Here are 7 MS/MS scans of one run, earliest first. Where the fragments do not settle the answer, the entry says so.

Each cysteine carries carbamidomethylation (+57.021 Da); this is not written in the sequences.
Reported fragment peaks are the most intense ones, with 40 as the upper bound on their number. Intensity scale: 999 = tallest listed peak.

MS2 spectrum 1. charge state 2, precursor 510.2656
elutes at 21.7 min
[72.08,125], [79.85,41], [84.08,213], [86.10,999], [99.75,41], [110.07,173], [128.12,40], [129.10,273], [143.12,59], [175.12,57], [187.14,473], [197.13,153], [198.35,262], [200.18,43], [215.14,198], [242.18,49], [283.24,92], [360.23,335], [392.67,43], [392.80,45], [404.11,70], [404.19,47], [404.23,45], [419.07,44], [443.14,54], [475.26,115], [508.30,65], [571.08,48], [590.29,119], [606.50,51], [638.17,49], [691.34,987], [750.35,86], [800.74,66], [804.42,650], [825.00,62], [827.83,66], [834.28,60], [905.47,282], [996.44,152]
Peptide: not identified

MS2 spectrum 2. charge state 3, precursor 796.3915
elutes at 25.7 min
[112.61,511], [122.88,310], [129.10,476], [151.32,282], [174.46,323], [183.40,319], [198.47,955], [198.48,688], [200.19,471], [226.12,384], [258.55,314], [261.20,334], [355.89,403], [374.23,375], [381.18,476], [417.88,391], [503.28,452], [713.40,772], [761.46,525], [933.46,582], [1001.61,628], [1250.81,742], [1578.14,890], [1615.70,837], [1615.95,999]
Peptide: not identified

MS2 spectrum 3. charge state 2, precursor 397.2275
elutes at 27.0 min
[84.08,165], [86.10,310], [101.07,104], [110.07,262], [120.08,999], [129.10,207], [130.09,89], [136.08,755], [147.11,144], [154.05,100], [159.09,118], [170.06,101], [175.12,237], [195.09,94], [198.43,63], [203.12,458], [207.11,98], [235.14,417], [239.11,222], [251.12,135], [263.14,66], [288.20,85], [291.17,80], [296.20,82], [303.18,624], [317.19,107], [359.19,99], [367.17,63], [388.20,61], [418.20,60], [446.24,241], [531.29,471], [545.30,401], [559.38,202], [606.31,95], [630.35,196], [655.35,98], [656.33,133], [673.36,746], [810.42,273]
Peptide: SM(ox)LTVVK, about even
Fragment assignments: y1 at 147.11, y5 at 559.38, y1-H2O at 129.10, y1-NH3 at 130.09, imm(K-NH3) at 84.08, imm(L/I) at 86.10
Another precursor seems to contribute: FMTHQVEAAR/3 at m/z 397.20, with y1 at 175.12, y3 at 317.19, y4 at 446.24, y5 at 545.30, y6 at 673.36, y7 at 810.42

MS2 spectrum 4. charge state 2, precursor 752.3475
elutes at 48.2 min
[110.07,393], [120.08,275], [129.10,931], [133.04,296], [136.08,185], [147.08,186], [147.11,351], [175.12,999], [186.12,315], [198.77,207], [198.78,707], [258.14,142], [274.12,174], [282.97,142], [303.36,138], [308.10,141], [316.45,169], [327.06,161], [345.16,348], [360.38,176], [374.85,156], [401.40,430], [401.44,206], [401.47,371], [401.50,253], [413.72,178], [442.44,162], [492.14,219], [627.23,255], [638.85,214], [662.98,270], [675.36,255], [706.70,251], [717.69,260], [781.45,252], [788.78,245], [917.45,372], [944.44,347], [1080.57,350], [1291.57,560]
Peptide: unassigned

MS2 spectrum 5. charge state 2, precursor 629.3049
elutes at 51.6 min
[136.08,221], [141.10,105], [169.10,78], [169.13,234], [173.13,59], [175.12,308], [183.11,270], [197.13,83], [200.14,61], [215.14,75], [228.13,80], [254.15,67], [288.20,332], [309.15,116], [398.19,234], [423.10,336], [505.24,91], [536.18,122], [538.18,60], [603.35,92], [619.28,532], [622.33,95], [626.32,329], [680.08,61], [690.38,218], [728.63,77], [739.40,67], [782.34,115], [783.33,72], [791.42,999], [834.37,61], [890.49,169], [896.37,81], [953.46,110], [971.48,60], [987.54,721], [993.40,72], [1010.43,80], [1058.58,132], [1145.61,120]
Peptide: no reliable match
Several fragments fit a peptide of similar m/z: CDM(ox)LLNLNNYNQSDR/3 at m/z 629.28, with y1 at 175.12, b3 at 423.10, y4 at 505.24, b4 at 536.18, y5 at 619.28, y6 at 782.34, y8 at 1010.43

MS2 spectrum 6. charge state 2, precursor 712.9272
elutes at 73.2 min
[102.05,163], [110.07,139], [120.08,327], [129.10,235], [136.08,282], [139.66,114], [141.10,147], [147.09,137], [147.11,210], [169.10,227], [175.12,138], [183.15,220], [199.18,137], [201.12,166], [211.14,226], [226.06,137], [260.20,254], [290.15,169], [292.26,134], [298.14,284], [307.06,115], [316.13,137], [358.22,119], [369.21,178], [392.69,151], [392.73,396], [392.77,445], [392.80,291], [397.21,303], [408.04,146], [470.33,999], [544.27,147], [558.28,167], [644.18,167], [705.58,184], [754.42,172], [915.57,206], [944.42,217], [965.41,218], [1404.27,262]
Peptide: IPAEVFNALPLIK, more likely than not
Fragment assignments: y1 at 147.11, y2 at 260.20, y4 at 470.33, y8 at 915.57, b2 at 211.14, y1-H2O at 129.10, a2 at 183.15, PAE internal at 298.14, PAEV internal at 397.21, imm(E) at 102.05, imm(F) at 120.08

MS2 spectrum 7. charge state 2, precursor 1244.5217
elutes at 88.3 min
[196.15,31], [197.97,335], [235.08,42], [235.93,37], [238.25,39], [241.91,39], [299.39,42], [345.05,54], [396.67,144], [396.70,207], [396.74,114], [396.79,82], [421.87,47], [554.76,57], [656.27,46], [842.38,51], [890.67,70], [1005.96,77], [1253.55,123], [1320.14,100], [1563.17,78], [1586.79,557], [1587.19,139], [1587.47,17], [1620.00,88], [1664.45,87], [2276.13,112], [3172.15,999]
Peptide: CLLGNDCICEPGWAGYLCDSK, about even
Fragment assignments: y7 at 842.38, y11 at 1253.55, b6-NH3 at 656.27

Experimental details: The sample was sourced from Schistosoma mansoni. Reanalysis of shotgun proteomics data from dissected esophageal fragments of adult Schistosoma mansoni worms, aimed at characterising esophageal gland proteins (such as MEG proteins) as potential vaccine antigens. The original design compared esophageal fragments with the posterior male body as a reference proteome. Sample details: material: esophageal fragment of adult worm; time: adult, 45 days after mouse infection. Cleaved with trypsin. MS instrument: Q Exactive HF.